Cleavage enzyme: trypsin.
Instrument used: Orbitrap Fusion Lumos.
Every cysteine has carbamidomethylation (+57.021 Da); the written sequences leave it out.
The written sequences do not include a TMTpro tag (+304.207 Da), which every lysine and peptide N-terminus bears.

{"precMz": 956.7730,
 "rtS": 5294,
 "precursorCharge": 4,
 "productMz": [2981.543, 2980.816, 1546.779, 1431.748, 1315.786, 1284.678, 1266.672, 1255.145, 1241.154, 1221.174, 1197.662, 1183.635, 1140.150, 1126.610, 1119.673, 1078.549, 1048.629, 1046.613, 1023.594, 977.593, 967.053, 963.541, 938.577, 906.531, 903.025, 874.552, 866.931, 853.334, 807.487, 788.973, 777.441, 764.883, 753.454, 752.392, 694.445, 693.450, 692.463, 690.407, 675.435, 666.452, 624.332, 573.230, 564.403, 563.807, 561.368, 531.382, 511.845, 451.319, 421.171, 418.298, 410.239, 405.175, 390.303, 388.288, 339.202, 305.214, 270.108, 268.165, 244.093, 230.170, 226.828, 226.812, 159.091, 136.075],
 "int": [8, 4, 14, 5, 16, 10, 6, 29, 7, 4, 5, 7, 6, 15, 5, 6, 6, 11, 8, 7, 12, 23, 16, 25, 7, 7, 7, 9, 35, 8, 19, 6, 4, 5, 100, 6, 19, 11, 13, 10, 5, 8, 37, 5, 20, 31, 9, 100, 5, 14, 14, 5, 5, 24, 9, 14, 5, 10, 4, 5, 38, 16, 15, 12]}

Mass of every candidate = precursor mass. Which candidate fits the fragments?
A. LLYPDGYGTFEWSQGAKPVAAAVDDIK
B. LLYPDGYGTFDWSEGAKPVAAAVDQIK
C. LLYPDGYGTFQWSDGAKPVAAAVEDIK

Option B, LLYPDGYGTFDWSEGAKPVAAAVDQIK. Tally of matched b and y ions: 11 for A, 22 for B and 11 for C.

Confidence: 99%
Fragment annotation:
- Y immonium, 136.08
- W immonium, 159.09
- internal DQ, 244.09
- internal PVA, 268.17
- internal PDG, 270.11
- intact tag, 305.21
- internal PVAA, 339.20
- a1+, 390.30
- internal PVAAA, 410.24
- b1+, 418.30
- internal GTFD, 421.17
- y1+, 451.32
- b2+, 531.38
- internal GAK, 561.37
- y2+, 564.40
- a3+, 666.45
- y3-NH3+, 675.44
- internal EGAK, 690.41
- y3+, 692.46
- b3+, 694.45
- y4+, 807.49
- y11++, 874.55
- b5+, 906.53
- y13++, 938.58
- b6+, 963.54
- y6+, 977.59
- y15++, 1046.61
- y7+, 1048.63
- y8+, 1119.67
- b7+, 1126.61
- b8+, 1183.64
- b17++, 1255.15
- b9-H2O+, 1266.67
- b9+, 1284.68
- y10+, 1315.79
- b10+, 1431.75
- b11+, 1546.78